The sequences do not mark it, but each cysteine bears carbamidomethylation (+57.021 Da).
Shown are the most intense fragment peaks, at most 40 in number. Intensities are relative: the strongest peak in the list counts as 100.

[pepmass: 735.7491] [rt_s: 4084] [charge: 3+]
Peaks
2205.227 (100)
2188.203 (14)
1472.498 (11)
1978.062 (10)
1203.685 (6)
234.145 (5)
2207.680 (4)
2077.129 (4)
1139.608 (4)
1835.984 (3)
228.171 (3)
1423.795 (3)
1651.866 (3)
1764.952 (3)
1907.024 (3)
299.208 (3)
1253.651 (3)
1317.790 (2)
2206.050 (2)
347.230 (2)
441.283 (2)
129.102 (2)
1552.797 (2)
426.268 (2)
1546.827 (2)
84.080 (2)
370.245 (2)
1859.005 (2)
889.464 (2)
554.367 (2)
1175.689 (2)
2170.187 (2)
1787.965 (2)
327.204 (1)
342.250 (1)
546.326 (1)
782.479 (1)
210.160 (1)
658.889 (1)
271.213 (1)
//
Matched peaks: {"y2": 234.145, "y3": 347.230, "y6": 546.326, "y9": 889.464, "y11": 1139.608, "y12": 1253.651, "y15": 1552.797, "y16": 1651.866, "y17": 1764.952, "y18": 1835.984, "y19": 1907.024, "y20": 1978.062, "y21": 2077.129, "b2": 228.171, "b3": 299.208, "b4": 370.245, "b5": 441.283, "b6": 554.367, "b8": 782.479, "b12": 1203.685, "b13^2+": 658.889, "b15": 1546.827, "b18": 1787.965, "b19": 1859.005, "y1-H2O": 129.102, "b2-H2O": 210.160, "a3": 271.213, "a4": 342.250, "a12": 1175.689, "precursor": 2205.227, "int AAAL": 327.204, "K-NH3 immonium": 84.080}
Sequence: KVAAALVEAVNHIDDIAGALSK, probability 0.99
Matched intensity: 82% | Cleavages seen: 17 of 21 | Neutral mass: 2204.225 Da

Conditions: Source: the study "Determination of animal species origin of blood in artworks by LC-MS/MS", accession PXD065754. Conditions of this sample: extract: tryptic peptide digest. Proteolytic enzyme: trypsin. Instrument used: timsTOF HT.